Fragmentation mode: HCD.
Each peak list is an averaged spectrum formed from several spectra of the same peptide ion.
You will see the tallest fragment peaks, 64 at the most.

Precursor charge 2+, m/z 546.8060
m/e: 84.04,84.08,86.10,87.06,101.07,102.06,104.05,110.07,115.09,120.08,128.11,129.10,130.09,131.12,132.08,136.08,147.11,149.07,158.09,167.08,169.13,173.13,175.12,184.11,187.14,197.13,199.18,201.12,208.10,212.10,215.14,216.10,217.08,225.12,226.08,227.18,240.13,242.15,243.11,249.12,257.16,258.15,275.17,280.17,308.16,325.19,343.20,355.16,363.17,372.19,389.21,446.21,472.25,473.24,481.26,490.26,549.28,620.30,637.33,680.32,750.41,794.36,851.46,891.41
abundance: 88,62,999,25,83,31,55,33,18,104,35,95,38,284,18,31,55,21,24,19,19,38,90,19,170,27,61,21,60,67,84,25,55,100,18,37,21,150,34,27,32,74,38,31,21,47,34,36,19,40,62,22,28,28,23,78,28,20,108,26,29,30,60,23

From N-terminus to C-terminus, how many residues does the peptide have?
The peptide is 9 residues long.

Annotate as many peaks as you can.
147.11 y1, 275.17 y2, 389.21 y3, 490.26 y4, 637.33 y5, 750.41 y6, 851.46 y7, 242.15 b2, 343.20 b3, 129.10 y1-H2O, 130.09 y1-NH3, 257.16 y2-H2O, 258.15 y2-NH3, 372.19 y3-NH3, 472.25 y4-H2O, 473.24 y4-NH3, 620.30 y5-NH3, 481.26 y8-H2O++, 225.12 b2-NH3, 325.19 b3-H2O, 187.14 TI-CO internal, 197.13 TI-H2O internal, 215.14 TI internal, 216.10 TN internal, 243.11 NQ internal, 249.12 FT internal, 363.17 FTN internal, 84.04 imm. Q-NH3, 84.08 imm. K-NH3, 86.10 imm. L/I, 87.06 imm. N, 101.07 imm. Q, 120.08 imm. F

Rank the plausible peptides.
LQTIFTNQK 0.99

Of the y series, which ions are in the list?
y1, y2, y3, y4, y5, y6 and y7.

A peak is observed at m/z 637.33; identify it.
Assignment for m/z 637.33: y5, i.e. the last 5 residues (FTNQK), charge 1+.

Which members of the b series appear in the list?
b2 and b3.